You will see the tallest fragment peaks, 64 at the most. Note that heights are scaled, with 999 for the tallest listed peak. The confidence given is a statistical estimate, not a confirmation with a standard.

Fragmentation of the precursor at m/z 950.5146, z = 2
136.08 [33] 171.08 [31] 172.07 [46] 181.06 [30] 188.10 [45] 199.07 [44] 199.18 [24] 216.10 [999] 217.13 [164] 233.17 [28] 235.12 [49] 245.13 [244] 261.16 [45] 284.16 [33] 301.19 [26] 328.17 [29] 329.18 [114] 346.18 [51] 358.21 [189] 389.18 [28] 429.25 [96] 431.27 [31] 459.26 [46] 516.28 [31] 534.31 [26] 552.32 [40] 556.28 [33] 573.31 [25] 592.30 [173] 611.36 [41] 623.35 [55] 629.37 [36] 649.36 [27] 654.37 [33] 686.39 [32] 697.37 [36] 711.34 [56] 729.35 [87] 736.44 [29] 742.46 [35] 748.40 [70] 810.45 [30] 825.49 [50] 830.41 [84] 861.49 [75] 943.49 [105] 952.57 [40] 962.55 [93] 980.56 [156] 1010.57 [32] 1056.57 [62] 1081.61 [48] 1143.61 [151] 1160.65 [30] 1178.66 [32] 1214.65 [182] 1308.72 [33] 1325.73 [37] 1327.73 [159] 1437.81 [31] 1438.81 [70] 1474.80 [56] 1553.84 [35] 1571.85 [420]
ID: TNIPFLASLLTHPTFID, probability 99%
Modifications: none
Theoretical neutral mass: 1899.0142 Da
Precursor mass error: +0.2 ppm
Cleavages seen: 11 of 16
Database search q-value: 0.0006
Observed mass: 1899.015 Da
Termini: one end was not made by the enzyme
Explained peaks: 216.10 (b2); 1571.85 (y14); 245.13 (PF internal); 358.21 (IPF internal); 1214.65 (y11); 592.30 (y5); 217.13 (PF-CO internal); 1327.73 (y12); 1143.61 (y10); 329.18 (b3); 943.49 (y8); 429.25 (PFLA internal); 729.35 (y6); 830.41 (y7); 1056.57 (y9); 1474.80 (y13); 711.34 (y6-H2O); 346.18 (PTF internal); 235.12 (HP internal); 459.26 (PTFI internal); 261.16 (FL internal); 188.10 (a2); 199.07 (b2-NH3); 629.37 (PFLASL internal); 1553.84 (y14-H2O); 556.28 (b5-NH3); 686.39 (b6); 516.28 (PFLAS internal); 328.17 (PTF-H2O internal); 233.17 (FL-CO internal); 301.19 (a3); 573.31 (b5)

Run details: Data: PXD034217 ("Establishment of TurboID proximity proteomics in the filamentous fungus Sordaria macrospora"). The sample material stems from Sordaria macrospora. Conditions of this sample: material: mycelium; medium: Sordaria Westergaard's medium with 50 nM biotin and 40 mg/L arginine; time: 4 days growth; treatment: biotin boost 10 µM, 30 min; extract: biotin affinity purification (Strep-Tactin). The digesting enzyme was trypsin. Spectra from Q Exactive HF. Multiply charged fragments may be listed at their singly charged m/z, since the data were charge-deconvoluted.